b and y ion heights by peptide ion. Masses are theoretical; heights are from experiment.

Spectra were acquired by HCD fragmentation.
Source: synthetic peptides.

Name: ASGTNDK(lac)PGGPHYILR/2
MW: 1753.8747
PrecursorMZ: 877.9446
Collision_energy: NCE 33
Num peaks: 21
159.076 18 b2
175.119 135 y1
216.098 13 b3
288.203 44 y2
401.287 42 y3
431.188 27 b5
456.756 19 y8++
505.283 49 y9++
546.215 29 b6
564.350 64 y4
605.341 52 y10++
662.854 12 y11++
798.462 54 y6
798.910 16 y14++
855.484 40 y7
912.505 81 y8
957.427 13 b10
1009.558 999 y9
1209.674 97 y10
1324.701 62 y11
1438.744 34 y12

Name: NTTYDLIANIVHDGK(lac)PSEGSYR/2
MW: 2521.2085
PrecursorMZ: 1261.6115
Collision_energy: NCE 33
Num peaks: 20
175.119 414 y1
216.098 363 b2
482.236 254 y4
595.236 257 b5
708.320 191 b6
795.363 819 y7
821.404 80 b7
851.413 113 y15++
964.497 70 y17++
995.479 77 y8
1052.501 999 y9
1119.568 101 b10
1167.528 455 y10
1304.587 665 y11
1403.655 568 y12
1470.722 108 b13
1516.739 191 y13
1630.782 247 y14
1701.819 602 y15
1814.903 140 y16

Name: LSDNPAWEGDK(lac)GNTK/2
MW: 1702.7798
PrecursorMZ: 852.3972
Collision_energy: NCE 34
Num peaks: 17
147.113 225 y1
201.123 291 b2
248.160 241 y2
316.150 218 b3
362.203 110 y3
419.225 413 y4
430.193 145 b4
527.246 116 b5
598.283 92 b6
619.341 650 y5
637.804 175 y11++
734.368 95 y6
791.389 887 y7
920.432 835 y8
1106.511 999 y9
1177.548 465 y10
1274.601 908 y11

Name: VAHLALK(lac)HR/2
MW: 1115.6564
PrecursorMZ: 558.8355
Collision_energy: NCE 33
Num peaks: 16
171.113 71 b2
175.119 457 y1
308.172 627 b3
312.178 28 y2
405.253 44 y6++
421.256 70 b4
473.783 656 y7++
492.293 78 b5
509.301 174 y8++
512.294 132 y3
605.377 31 b6
625.378 284 y4
696.415 999 y5
805.493 50 b7
809.499 824 y6
946.558 112 y7

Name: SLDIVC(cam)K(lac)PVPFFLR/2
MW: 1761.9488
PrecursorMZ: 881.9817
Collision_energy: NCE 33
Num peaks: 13
175.119 111 y1
201.123 240 b2
288.203 37 y2
316.150 632 b3
429.234 157 b4
435.271 40 y3
444.728 11 b7++
528.303 61 b5
582.340 12 y4
679.393 302 y5
778.461 31 y6
875.514 999 y7
1075.630 239 y8

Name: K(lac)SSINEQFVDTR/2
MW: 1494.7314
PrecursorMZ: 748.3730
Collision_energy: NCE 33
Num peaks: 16
175.119 181 y1
276.167 999 y2
288.155 263 b2
375.187 323 b3
383.198 10 y6++
391.194 171 y3
490.262 97 y4
553.280 109 b9++
602.314 22 b5
637.330 150 y5
765.389 204 y6
894.432 194 y7
1008.474 543 y8
1121.559 173 y9
1208.591 463 y10
1295.623 324 y11

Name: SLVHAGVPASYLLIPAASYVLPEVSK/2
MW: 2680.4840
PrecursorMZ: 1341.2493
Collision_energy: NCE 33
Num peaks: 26
147.113 36 y1
201.123 64 b2
234.145 152 y2
300.192 35 b3
333.213 226 y3
437.251 410 b4
508.288 346 b5
559.309 986 y5
565.309 823 b6
654.869 91 b13++
664.378 999 b7
672.393 304 y6
761.430 25 b8
771.461 58 y7
832.468 89 b9
919.500 64 b10
934.524 48 y8
1021.556 70 y9
1082.563 147 b11
1092.594 30 y10
1195.647 226 b12
1260.683 430 y12
1308.731 348 b13
1373.767 41 y13
1421.815 484 b14
1486.852 22 y14

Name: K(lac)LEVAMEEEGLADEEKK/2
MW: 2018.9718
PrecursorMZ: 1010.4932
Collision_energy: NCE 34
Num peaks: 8
147.113 588 y1
314.207 999 b2
443.250 439 b3
566.266 159 b9++
574.278 162 y10++
613.356 231 b5
744.396 419 b6
1002.481 247 b8

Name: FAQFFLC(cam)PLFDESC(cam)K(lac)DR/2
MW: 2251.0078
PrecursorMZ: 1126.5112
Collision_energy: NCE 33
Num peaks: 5
175.119 928 y1
219.113 418 b2
347.171 999 b3
494.240 335 b4
641.308 123 b5

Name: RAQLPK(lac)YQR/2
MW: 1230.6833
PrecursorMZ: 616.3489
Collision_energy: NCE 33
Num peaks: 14
175.119 999 y1
228.146 38 b2
356.204 40 b3
382.208 59 y5++
383.732 54 b6++
469.288 256 b4
566.341 28 b5
763.410 283 y5
766.457 265 b6
876.494 430 y6
929.520 228 b7
1004.552 214 y7
1057.579 191 b8
1075.589 400 y8

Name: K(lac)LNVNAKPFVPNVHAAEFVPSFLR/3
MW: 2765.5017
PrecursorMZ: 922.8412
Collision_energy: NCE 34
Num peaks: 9
175.119 999 y1
288.203 271 y2
314.207 300 b2
792.420 303 y14++
964.015 207 y17++
1065.573 252 y9
1136.610 326 y10
1273.669 340 y11
1583.833 494 y14

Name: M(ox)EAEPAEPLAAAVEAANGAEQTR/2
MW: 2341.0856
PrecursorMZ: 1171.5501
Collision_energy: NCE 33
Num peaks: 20
175.119 182 y1
277.085 399 b2
348.122 560 b3
404.225 84 y3
477.165 249 b4
574.218 99 b5
645.255 131 b6
774.297 148 b7
775.369 145 y7
846.406 172 y8
917.444 254 y9
1046.486 351 y10
1145.555 256 y11
1216.592 303 y12
1287.629 477 y13
1358.666 235 y14
1471.750 130 y15
1568.803 999 y16
1697.845 107 y17
1865.935 345 y19

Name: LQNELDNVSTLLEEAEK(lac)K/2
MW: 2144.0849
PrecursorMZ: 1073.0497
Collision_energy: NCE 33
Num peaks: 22
147.113 86 y1
242.150 430 b2
347.229 477 y2
356.193 184 b3
476.271 178 y3
485.235 281 b4
547.309 311 y4
598.320 56 b5
676.351 305 y5
713.346 71 b6
805.394 382 y6
918.478 358 y7
926.458 71 b8
1031.562 222 y8
1132.610 236 y9
1219.642 999 y10
1318.710 198 y11
1432.753 164 y12
1547.780 280 y13
1660.864 125 y14
1789.907 43 y15
1903.949 58 y16